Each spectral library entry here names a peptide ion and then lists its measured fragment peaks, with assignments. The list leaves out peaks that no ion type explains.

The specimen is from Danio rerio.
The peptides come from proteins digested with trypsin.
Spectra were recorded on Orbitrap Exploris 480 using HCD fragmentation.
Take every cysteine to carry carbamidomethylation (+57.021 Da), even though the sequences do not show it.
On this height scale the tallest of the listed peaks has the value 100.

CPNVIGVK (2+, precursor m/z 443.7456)
129.10 (rel. 100) [y1-H2O]
130.09 (rel. 49) [y1-NH3]
133.04 (rel. 57) [a1]
147.11 (rel. 92) [y1]
246.18 (rel. 11) [y2]
258.09 (rel. 13) [b2]
303.20 (rel. 40) [y3]
311.17 (rel. 15) [internal-PNV]
355.11 (rel. 19) [b3-NH3]
363.73 (rel. 40) [y7^2]
372.13 (rel. 14) [b3]
416.29 (rel. 30) [y4]
434.74 (rel. 30) [precursor-H2O^2]
471.20 (rel. 17) [b4]
629.40 (rel. 49) [y6]
641.30 (rel. 13) [b6]
726.45 (rel. 59) [y7]
Posterior probability: 99%

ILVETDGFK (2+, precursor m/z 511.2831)
120.08 (rel. 28) [imm F]
129.10 (rel. 20) [y1-H2O]
130.09 (rel. 6) [y1-NH3]
147.11 (rel. 14) [y1]
199.18 (rel. 82) [a2]
201.12 (rel. 14) [internal-VE-CO]
217.08 (rel. 4) [internal-TD]
227.18 (rel. 36) [b2]
229.12 (rel. 11) [internal-VE]
294.18 (rel. 6) [y2]
351.20 (rel. 31) [y3]
466.23 (rel. 10) [y4]
567.28 (rel. 29) [y5]
678.31 (rel. 13) [y6-H2O]
679.30 (rel. 4) [y6-NH3]
696.32 (rel. 32) [y6]
795.39 (rel. 100) [y7]
908.48 (rel. 31) [y8]
Posterior probability: 99%

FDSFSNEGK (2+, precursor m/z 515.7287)
120.08 (rel. 100) [imm F]
129.10 (rel. 9) [y1-H2O]
130.09 (rel. 2) [y1-NH3]
147.11 (rel. 3) [y1]
187.11 (rel. 6) [y2-NH3]
202.08 (rel. 2) [internal-SN]
204.13 (rel. 9) [y2]
216.10 (rel. 2) [internal-NE-CO]
235.11 (rel. 23) [a2]
244.09 (rel. 2) [internal-NE]
263.10 (rel. 18) [b2]
315.17 (rel. 7) [y3-H2O]
332.12 (rel. 4) [b3-H2O]
333.18 (rel. 5) [y3]
350.13 (rel. 3) [b3]
430.19 (rel. 2) [y4-NH3]
447.22 (rel. 6) [y4]
534.25 (rel. 23) [y5]
681.32 (rel. 9) [y6]
750.34 (rel. 3) [y7-H2O]
751.33 (rel. 2) [y7-NH3]
768.35 (rel. 32) [y7]
865.37 (rel. 6) [y8-H2O]
883.38 (rel. 21) [y8]
Posterior probability: 99%

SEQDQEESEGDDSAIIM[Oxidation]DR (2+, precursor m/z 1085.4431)
175.12 (rel. 39) [y1]
189.09 (rel. 27) [a2]
217.08 (rel. 38) [b2]
244.09 (rel. 45) [internal-QD]
290.15 (rel. 20) [y2]
345.14 (rel. 29) [b3]
372.15 (rel. 20) [internal-QDQ]
437.18 (rel. 64) [y3]
460.17 (rel. 31) [b4]
486.27 (rel. 37) [y4-CH4SO]
550.27 (rel. 100) [y4]
663.35 (rel. 30) [y5]
700.24 (rel. 39) [b6-NH3]
717.27 (rel. 27) [b6]
821.43 (rel. 34) [y7]
936.44 (rel. 37) [y8]
1051.48 (rel. 22) [y9]
1108.50 (rel. 98) [y10]
1237.54 (rel. 51) [y11]
1260.58 (rel. 53) [y12-CH4SO]
1324.58 (rel. 74) [y12]
1453.60 (rel. 39) [y13]
1454.61 (rel. 58) [y13 M+1]
1582.64 (rel. 28) [y14]
Posterior probability: 99%

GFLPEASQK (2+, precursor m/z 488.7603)
120.08 (rel. 43) [imm F]
129.10 (rel. 18) [y1-H2O]
130.09 (rel. 4) [y1-NH3]
147.11 (rel. 8) [y1]
177.10 (rel. 50) [a2]
199.11 (rel. 4) [internal-PE-CO]
205.10 (rel. 37) [b2]
211.14 (rel. 6) [internal-LP]
227.10 (rel. 7) [internal-PE]
258.15 (rel. 4) [y2-NH3]
275.17 (rel. 5) [y2]
298.14 (rel. 6) [internal-PEA]
330.17 (rel. 36) [y6^2]
362.20 (rel. 10) [y3]
386.72 (rel. 4) [y7^2]
433.24 (rel. 16) [y4]
562.29 (rel. 13) [y5]
641.33 (rel. 7) [y6-H2O]
659.34 (rel. 100) [y6]
772.42 (rel. 11) [y7]
Posterior probability: 99%